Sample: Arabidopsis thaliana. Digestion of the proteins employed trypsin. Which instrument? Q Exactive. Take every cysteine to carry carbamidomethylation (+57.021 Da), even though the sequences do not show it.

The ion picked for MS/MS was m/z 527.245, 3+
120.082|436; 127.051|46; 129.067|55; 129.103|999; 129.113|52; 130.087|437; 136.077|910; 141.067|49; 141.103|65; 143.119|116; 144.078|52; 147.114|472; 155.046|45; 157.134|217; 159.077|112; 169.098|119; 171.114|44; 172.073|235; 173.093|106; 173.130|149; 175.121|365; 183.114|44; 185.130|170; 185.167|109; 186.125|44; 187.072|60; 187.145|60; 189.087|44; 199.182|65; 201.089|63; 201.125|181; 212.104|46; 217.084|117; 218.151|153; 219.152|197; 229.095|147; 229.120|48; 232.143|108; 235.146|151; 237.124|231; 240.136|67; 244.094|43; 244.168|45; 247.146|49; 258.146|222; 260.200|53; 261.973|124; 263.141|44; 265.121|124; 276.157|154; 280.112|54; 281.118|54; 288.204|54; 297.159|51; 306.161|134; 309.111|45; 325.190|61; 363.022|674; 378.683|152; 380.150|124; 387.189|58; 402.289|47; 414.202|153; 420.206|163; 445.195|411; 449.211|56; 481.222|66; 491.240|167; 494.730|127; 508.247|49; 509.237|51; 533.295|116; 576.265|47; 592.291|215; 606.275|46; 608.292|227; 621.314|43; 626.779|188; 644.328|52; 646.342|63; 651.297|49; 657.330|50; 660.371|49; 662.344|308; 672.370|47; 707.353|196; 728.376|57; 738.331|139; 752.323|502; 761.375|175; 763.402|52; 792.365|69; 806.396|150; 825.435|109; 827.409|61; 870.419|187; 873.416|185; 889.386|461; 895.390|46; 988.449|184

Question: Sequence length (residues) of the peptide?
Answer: Its length is 15 residues.

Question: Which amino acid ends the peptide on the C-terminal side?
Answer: Residue: arginine (R).

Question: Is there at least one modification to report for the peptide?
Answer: No, nothing to report.

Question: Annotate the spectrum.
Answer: 129.113 imm(R), 136.077 imm(Y), 144.078 a2, 155.046 b2-17, 172.073 b2, 175.121 y1, 229.095 b3, 232.143 y2, 240.136 int. GVT-18, 258.146 int. GVT, 420.206 y4, 445.195 y8^2+, 491.240 y5, 494.730 y9^2+, 576.265 y10^2+, 592.291 y6, 626.779 y11^2+, 752.323 y7, 889.386 y8, 988.449 b9

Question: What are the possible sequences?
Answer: NGGVTYVHCTAGMGR
Conf.: confident

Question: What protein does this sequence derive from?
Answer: Phosphoglucan phosphatase DSP4, chloroplastic (DSP4, Q9FEB5), residues 190 to 204 (not unique: other genes encoding it, 2).

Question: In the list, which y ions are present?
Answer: y1, y2, y4, y5, y6, y7, y8, y9, y10 and y11.

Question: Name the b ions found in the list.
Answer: b2, b3 and b9.